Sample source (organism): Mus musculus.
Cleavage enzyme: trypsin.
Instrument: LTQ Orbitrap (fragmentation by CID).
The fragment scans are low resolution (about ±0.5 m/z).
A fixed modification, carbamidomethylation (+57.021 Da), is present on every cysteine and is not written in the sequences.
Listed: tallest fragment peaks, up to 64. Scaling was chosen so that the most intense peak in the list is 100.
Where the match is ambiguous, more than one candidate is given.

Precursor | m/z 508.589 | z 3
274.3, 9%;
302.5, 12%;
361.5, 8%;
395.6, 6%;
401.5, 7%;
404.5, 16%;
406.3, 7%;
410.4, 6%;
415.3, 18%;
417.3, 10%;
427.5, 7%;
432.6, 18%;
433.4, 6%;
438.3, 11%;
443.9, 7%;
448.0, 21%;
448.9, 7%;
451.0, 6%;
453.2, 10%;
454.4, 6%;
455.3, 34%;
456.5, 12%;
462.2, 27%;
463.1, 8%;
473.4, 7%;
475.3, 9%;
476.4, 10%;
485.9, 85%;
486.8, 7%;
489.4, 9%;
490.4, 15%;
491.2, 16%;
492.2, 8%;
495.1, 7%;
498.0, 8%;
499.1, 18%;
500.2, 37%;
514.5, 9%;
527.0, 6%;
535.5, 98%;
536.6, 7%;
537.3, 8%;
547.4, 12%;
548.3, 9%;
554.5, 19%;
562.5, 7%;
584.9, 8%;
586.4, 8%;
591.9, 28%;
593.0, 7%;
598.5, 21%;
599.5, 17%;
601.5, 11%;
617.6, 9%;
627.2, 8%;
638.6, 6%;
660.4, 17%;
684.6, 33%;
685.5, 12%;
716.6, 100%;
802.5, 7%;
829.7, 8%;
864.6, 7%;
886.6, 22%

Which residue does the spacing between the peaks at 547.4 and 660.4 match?
The match is leucine or isoleucine (L/I): gap 113.0, residue mass 113.1.

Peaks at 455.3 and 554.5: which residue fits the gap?
The gap comes to 99.2. The residue that fits is valine (V), residue mass 99.1.

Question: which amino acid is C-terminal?
Arginine, R.

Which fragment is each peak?
547.4,y5
274.3,y5++
660.4,y6 +I
404.5,y7++ +M(ox)
485.9,y8++ +Y
535.5,y9++ +V
591.9,y10++ +I
684.6,y12++ +NA
455.3,b5
554.5,b6 +V
864.6,b8 +YM(ox)
489.4,b9++ +I
415.3,y4-NH3

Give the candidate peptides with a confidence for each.
GVNAIVYM(ox)IDAADR
Reliability: 99%

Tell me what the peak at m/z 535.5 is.
m/z 535.5 is due to y9++, that is, the last 9 residues (VYMIDAADR), charge 2+.

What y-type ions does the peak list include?
y5, y6, y7, y8, y9, y10 and y12.

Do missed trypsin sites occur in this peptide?
It has none.

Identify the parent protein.
ADP-ribosylation factor-like protein 8B (Arl8b, Q9CQW2), residues 88 to 101.